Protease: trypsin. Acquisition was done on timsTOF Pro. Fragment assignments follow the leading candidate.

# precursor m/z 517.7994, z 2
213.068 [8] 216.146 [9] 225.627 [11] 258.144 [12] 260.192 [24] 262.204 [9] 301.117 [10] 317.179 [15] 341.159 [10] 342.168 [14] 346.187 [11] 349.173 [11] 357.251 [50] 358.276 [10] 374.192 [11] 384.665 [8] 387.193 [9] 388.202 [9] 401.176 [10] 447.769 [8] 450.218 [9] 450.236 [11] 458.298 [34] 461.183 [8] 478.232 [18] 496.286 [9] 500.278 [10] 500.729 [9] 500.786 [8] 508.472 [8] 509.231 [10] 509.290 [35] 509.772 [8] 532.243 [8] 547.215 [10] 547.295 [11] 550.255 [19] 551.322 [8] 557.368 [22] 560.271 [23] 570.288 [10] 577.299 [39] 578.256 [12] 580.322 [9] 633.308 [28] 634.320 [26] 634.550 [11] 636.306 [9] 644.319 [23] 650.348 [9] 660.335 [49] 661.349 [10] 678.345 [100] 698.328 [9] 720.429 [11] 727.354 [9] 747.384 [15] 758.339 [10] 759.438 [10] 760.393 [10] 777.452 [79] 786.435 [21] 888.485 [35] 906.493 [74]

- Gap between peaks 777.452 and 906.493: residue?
  The difference is 129.041, which corresponds to glutamate (E), residue mass 129.043.

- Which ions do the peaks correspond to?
  678.35,b6
777.45,y7
906.49,y8
357.25,y3
660.34,b6-H2O
577.30,b5
509.29,precursor-NH3²⁺
888.49,b8
458.30,y4
560.27,b5-NH3
557.37,y5
478.23,b4
258.14,b2
720.43,y6
450.24,a4
759.44,y7-H2O
388.20,b7²⁺
650.35,a6

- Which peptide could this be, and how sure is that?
  - KEGYVTPIK 99%